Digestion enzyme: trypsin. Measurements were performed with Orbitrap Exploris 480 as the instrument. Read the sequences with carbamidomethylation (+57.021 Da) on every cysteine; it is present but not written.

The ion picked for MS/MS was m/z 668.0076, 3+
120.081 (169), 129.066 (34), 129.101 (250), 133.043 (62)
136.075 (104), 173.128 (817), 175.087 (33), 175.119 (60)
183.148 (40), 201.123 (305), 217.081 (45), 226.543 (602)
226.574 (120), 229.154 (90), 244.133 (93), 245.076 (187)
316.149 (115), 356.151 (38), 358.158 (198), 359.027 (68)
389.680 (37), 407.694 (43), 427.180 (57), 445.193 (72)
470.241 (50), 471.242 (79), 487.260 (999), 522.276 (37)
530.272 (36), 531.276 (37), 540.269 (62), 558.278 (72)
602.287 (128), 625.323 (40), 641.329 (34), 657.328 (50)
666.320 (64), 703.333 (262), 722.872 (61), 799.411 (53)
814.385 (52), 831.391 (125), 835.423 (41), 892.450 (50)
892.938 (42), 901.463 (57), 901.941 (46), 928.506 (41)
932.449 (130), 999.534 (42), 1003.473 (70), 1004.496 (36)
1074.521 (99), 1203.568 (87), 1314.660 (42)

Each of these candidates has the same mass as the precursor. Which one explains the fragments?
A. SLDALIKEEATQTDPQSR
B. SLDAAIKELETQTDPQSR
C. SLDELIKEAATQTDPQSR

Best fit: C
The matched b and y ions number 12 for A, 10 for B and 19 for C.

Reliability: 0.99
What each peak is: 175.119 = y1+ | 487.260 = y4+ | 244.133 = y4++ | 602.287 = y5+ | 703.333 = y6+ | 831.391 = y7+ | 932.449 = y8+ | 1003.473 = y9+ | 1074.521 = y10+ | 1203.568 = y11+ | 666.320 = y12++ | 722.872 = y13++ | 901.463 = y16++ | 201.123 = b2+ | 316.149 = b3+ | 445.193 = b4+ | 558.278 = b5+ | 928.506 = b8+ | 999.534 = b9+ | 470.241 = y4-NH3+ | 814.385 = y7-NH3+ | 407.694 = y7-NH3++ | 657.328 = y12-H2O++ | 835.423 = y15-NH3++ | 892.450 = y16-H2O++ | 892.938 = y16-NH3++ | 427.180 = b4-H2O+ | 540.269 = b5-H2O+ | 641.329 = b12-H2O++ | 173.128 = a2+ | 217.081 = int. TD | 245.076 = int. DE | 358.158 = int. LDE | 471.242 = int. LDEL